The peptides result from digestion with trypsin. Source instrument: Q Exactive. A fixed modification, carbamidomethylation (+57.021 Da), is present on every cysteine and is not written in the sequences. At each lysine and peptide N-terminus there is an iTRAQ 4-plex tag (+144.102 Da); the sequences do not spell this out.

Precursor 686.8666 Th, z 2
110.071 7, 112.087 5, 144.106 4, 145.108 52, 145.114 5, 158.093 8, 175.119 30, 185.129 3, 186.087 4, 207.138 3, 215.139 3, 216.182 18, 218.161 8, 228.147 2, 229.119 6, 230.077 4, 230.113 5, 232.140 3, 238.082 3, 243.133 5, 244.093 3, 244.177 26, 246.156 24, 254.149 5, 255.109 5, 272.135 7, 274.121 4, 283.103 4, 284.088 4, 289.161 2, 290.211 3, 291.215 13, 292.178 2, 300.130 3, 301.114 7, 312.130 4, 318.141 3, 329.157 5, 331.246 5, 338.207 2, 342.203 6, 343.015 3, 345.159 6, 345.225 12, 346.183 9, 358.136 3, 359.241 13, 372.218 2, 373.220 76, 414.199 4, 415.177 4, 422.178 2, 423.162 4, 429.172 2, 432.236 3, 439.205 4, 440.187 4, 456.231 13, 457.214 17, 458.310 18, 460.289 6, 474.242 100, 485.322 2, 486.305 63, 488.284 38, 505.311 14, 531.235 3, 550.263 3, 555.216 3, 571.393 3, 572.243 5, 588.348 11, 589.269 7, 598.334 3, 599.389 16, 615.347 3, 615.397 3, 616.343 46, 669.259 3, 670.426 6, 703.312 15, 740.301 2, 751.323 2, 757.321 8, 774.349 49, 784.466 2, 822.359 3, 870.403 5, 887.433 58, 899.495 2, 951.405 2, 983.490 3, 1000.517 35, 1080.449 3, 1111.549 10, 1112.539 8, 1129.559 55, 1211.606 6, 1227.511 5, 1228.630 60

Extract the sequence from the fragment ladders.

The 2+ precursor ion, m/z 686.8666, has neutral mass 1371.719 Da.

Reading the y ions from the C-terminus, with water plus a proton (19.018) as the start:
y1 175.119: +156.101 = R
y2 289.161: +114.042 = N
y3 346.183: +57.022 = G
y4 474.242: +128.059 = Q
y5 589.269: +115.027 = D
y6 703.312: +114.043 = N
y7 774.349: +71.037 = A
y8 887.433: +113.084 = L/I
y9 1000.517: +113.084 = L/I
y10 1129.559: +129.042 = E
Going from the last y ion to the whole peptide (MH+): 243.17 = V with the terminal +144.10

b fragments, read from the N-terminus, starting with one proton (1.007):
b1 244.177: +243.170 = V with the terminal +144.10
b2 373.220: +129.043 = E
b3 486.305: +113.085 = L/I
b4 599.389: +113.084 = L/I
b5 670.426: +71.037 = A
b6 784.466: +114.040 = N
b7 899.495: +115.029 = D

Result: VEIIANDQGNR, 1371.723 Da (calculated). The steps do not tell L from I, so the letters chosen there are not shown by the ladders.

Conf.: very high
Peaks accounted for:
| m/z | ion |
|---|---|
| 175.119 | y_1+ |
| 289.161 | y_2+ |
| 346.183 | y_3+ |
| 474.242 | y_4+ |
| 589.269 | y_5+ |
| 703.312 | y_6+ |
| 774.349 | y_7+ |
| 887.433 | y_8+ |
| 1000.517 | y_9+ |
| 1129.559 | y_10+ |
| 244.177 | b_1+ |
| 373.220 | b_2+ |
| 486.305 | b_3+ |
| 599.389 | b_4+ |
| 670.426 | b_5+ |
| 784.466 | b_6+ |
| 899.495 | b_7+ |
| 158.093 | y_1-NH3+ |
| 272.135 | y_2-NH3+ |
| 329.157 | y_3-NH3+ |
| 456.231 | y_4-H2O+ |
| 457.214 | y_4-NH3+ |
| 572.243 | y_5-NH3+ |
| 757.321 | y_7-NH3+ |
| 870.403 | y_8-NH3+ |
| 983.490 | y_9-NH3+ |
| 1111.549 | y_10-H2O+ |
| 1112.539 | y_10-NH3+ |
| 216.182 | a_1+ |
| 345.225 | a_2+ |
| 458.310 | a_3+ |
| 571.393 | a_4+ |
| 185.129 | internal-IA |
| 186.087 | internal-AN |
| 215.139 | internal-EI-CO |
| 230.077 | internal-ND |
| 243.133 | internal-EI |
| 244.093 | internal-DQ |
| 300.130 | internal-QGN |
| 301.114 | internal-AND |
| 358.136 | internal-NDQ |
| 414.199 | internal-IAND |
| 429.172 | internal-ANDQ |
| 112.087 | imm(R-NH3) |
| 145.108 | whole tag |